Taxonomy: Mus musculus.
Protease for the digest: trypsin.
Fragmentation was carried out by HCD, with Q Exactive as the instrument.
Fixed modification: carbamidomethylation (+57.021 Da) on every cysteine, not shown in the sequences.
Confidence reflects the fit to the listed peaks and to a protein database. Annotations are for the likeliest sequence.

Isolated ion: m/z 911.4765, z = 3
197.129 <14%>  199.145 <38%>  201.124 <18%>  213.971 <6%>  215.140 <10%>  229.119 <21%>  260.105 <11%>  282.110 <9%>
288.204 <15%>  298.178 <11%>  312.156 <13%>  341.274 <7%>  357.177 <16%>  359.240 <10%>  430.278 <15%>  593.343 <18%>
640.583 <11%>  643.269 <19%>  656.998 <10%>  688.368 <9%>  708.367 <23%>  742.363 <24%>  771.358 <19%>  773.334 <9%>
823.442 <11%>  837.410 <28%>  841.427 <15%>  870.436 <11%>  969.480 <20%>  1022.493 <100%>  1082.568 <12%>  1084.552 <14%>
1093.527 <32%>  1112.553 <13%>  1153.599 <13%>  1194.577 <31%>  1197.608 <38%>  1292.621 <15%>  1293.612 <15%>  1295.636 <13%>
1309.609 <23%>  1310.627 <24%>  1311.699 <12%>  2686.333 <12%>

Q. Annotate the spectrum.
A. y9 (1022.49); b2 (199.15); b11 (1197.61); y10 (1093.53); y11 (1194.58); y7 (837.41); b7 (742.36); y6 (708.37); y12 (1309.61); internal LD (229.12); b9 (969.48); y5 (593.34); internal LD-CO (201.12); internal EVQ (357.18); b8 (841.43); y4 (430.28); y2 (288.20); b10 (1082.57); y3 (359.24)

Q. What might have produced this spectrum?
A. VVLDGEEVQIDILDTAGQEDYAAIR
Probability: 90%
Next best: none in contention

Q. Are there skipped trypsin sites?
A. Missed cleavages: none.

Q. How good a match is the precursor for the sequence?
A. That is an error of +19.2 ppm, since the calculated m/z is 911.4590.

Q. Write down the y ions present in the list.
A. y2, y3, y4, y5, y6, y7, y9, y10, y11 and y12.